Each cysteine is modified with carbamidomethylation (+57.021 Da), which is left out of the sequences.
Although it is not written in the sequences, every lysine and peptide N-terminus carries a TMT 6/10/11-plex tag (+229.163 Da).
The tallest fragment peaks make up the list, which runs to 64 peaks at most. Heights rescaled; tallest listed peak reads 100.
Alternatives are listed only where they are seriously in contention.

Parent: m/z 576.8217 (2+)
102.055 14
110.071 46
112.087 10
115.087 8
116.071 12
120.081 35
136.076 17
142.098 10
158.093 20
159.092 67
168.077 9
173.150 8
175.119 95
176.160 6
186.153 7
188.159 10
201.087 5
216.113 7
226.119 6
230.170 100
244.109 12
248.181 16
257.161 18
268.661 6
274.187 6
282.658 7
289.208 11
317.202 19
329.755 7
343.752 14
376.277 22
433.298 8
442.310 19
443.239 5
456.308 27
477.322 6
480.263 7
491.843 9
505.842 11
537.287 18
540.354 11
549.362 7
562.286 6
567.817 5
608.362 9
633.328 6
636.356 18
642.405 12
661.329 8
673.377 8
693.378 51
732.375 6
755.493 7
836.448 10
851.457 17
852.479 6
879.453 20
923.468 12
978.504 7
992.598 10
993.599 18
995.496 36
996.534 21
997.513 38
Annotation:
mz,ion
230.17,whole tag
175.12,y1
159.09,imm. W
693.38,b5
158.09,y1-NH3
879.45,b6
317.20,b1
257.16,y2-NH3
537.29,b3
636.36,b4
851.46,a6
136.08,imm. Y
289.21,a1
112.09,imm. R-NH3
836.45,y7
608.36,a4
673.38,y6
480.26,b2
274.19,y2
567.82,precursor-H2O++
443.24,y3-NH3
First choice: SYGVGWVR
Probability correct: 99%
Modified residues: only the fixed ones
Formula: C51[13C]4H82N13[15N]O13
Mass error: -0.2 ppm
Intensity explained: 49%

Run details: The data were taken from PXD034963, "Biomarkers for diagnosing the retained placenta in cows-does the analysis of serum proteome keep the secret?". Origin (species): Bos taurus. Conditions of this sample: material: serum; time: 12-24 h after calving; mixed groups: retained placenta and physiologic puerperium samples plus pooled internal standard. Proteolysis was carried out with trypsin. Acquisition instrument: Q Exactive.